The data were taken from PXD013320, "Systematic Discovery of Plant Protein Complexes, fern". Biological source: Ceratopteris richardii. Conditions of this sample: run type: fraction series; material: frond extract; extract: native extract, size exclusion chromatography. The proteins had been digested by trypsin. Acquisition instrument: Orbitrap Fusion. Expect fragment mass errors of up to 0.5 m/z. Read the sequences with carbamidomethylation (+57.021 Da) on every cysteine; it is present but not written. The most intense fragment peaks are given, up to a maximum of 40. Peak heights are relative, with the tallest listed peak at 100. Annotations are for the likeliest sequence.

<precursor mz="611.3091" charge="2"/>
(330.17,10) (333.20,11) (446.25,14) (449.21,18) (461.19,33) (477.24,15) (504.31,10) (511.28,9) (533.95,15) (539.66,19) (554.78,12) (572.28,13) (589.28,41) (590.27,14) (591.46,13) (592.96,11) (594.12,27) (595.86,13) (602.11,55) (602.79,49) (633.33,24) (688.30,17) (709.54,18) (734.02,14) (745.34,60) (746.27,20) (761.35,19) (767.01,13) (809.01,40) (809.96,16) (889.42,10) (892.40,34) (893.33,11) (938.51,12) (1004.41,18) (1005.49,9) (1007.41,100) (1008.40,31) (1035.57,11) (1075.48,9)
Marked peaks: 333.20 = y3 +DAK; 461.19 = y5 +GA; 589.28 = y6 +Q; 688.30 = y7 +V; 745.34 = y8 +G; 892.40 = y9 +F; 1007.41 = y10 +D; 504.31 = y10++; 554.78 = y11++ +T; 330.17 = b3 +LTD; 477.24 = b4 +F; 633.33 = b6 +GV; 761.35 = b7 +Q; 889.42 = b9 +GA; 1004.41 = b10 +D; 1075.48 = b11 +A; 449.21 = a4; 602.11 = precursor-H2O++; 590.27 = y6 iso1; 746.27 = y8 iso1; 893.33 = y9 iso1; 1005.49 = b10 iso1; 1008.40 = y10 iso1
Putative IDs:
#1 LTDFGVQGADAK (very high, 99%)
Modifications: none
Precursor error: -0.1 ppm
Bond coverage: 10 of 11
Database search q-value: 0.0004
Precursor neutral mass: 1220.604 Da
Order taken from the database: G8-A9